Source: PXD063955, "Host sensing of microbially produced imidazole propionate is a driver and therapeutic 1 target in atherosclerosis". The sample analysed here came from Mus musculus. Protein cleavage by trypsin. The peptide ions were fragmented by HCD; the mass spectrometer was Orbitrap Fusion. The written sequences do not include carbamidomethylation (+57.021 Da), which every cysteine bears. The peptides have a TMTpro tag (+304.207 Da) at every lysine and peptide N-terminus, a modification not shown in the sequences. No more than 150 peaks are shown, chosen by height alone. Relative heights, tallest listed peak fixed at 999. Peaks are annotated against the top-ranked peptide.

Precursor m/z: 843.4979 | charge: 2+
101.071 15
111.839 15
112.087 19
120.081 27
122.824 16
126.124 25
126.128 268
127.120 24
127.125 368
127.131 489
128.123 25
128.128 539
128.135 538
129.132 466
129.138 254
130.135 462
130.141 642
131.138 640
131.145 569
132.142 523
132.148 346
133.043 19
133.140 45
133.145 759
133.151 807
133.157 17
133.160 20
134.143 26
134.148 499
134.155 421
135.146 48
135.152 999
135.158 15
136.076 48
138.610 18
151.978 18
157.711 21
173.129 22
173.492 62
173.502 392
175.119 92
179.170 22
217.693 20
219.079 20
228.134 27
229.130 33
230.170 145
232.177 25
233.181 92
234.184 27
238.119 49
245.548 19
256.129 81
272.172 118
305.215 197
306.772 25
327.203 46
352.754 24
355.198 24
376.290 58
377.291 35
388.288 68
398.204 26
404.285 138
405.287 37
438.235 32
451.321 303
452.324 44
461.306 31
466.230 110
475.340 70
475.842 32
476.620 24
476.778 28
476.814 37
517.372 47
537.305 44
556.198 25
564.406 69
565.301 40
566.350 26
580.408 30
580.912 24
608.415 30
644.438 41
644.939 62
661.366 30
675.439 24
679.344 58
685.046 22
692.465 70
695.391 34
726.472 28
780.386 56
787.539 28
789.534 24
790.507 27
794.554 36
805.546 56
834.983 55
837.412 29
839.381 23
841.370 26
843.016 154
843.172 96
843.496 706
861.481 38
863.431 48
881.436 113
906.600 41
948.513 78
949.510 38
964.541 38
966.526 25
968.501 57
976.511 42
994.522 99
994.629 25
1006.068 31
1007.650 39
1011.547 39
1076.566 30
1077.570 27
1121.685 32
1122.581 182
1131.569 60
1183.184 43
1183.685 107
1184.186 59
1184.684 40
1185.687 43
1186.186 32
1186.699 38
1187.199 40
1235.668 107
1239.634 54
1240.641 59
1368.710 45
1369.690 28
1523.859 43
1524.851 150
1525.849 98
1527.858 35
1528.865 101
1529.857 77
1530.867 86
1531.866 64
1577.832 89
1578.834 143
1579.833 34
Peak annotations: nothing assigned
Proposed sequence: unassigned